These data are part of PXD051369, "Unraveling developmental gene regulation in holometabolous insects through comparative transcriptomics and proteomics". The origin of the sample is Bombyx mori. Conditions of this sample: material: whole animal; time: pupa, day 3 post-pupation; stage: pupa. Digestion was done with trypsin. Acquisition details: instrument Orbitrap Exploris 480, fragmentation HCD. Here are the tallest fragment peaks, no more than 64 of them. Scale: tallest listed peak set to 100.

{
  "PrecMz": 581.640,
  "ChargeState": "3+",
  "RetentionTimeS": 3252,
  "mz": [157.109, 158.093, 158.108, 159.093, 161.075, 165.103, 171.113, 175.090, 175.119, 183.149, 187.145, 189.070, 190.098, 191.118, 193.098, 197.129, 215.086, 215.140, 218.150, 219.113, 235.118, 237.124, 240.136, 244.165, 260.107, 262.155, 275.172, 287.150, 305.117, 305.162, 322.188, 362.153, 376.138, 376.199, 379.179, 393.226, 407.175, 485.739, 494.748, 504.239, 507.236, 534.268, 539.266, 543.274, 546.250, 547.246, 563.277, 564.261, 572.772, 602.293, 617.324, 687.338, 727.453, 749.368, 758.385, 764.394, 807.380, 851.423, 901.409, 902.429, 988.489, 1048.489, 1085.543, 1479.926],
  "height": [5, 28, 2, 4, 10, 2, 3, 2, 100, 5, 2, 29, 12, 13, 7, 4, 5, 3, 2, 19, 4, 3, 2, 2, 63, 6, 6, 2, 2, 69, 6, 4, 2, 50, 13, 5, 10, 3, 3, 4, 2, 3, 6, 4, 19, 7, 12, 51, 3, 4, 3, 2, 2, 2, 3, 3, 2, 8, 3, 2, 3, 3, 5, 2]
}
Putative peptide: KVLTDTPHSFLGGN(+0.98)GAK (prob. 85%)
PTMs: deamidation on N14
Monoisotopic mass: 1741.8999 Da
Intensity explained: 8%
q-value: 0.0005
Residues the ladder does not order: K1-V2, L3-T6, G12-N14, A16-K17
Peak labels:
m/z 218.150: y2
m/z 275.172: y3
m/z 504.239: y6
m/z 617.324: y7
m/z 764.394: y8
m/z 851.423: y9
m/z 988.489: y10
m/z 494.748: y10^2
m/z 1085.543: y11
m/z 543.274: y11^2
m/z 758.385: y15^2
m/z 485.739: y10-H2O^2
m/z 534.268: y11-H2O^2
m/z 749.368: y15-H2O^2